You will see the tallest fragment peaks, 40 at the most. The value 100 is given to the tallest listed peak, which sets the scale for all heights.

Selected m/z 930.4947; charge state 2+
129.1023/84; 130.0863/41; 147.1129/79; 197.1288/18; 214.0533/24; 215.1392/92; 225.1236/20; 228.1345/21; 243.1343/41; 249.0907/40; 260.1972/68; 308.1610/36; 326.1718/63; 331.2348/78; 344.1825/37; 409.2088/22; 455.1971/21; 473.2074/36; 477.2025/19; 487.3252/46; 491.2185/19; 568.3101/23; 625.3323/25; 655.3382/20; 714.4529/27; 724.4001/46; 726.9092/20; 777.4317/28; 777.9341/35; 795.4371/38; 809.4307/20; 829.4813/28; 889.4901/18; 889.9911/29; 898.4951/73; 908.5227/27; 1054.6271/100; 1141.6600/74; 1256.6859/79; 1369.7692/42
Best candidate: EITM[Oxidation]LDSPKDNIGVALK
Confidence: high, 99%
Next best: -
PTMs: oxidation on M4
Molecular formula: C80H138N20O28S
Calculated mass: 1858.9710 Da
Explained intensity: 82%
Matched peaks: 147.1129 y1 +K | 260.1972 y2 +L | 331.2348 y3 +A | 487.3252 y5 +GV | 714.4529 y7 +NI | 829.4813 y8 +D | 1054.6271 y10 +PK | 1141.6600 y11 +S | 1256.6859 y12 +D | 1369.7692 y13 +L | 809.4307 y15^2 +TM[Oxidation] | 243.1343 b2 +EI | 344.1825 b3 +T | 491.2185 b4 +M[Oxidation] | 129.1023 y1-H2O | 130.0863 y1-NH3 | 777.4317 y15-CH4SO^2 | 225.1236 b2-H2O | 326.1718 b3-H2O | 473.2074 b4-H2O | 655.3382 b6-CH4SO | 215.1392 a2 | 898.4951 precursor-CH4SO^2 | 228.1345 NI internal | 249.0907 TM[Oxidation] internal | 477.2025 TM[Oxidation]LD internal | 568.3101 PKDNI internal | 625.3323 PKDNIG internal | 777.9341 y15-CH4SO^2+i

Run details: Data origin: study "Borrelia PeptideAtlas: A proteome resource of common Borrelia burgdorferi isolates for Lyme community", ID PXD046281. organism=Borreliella burgdorferi. Conditions of this sample: run type: fraction series; strain: B31-5A4; extract: total proteome, high pH reversed-phase fractionation; fraction: fraction 14.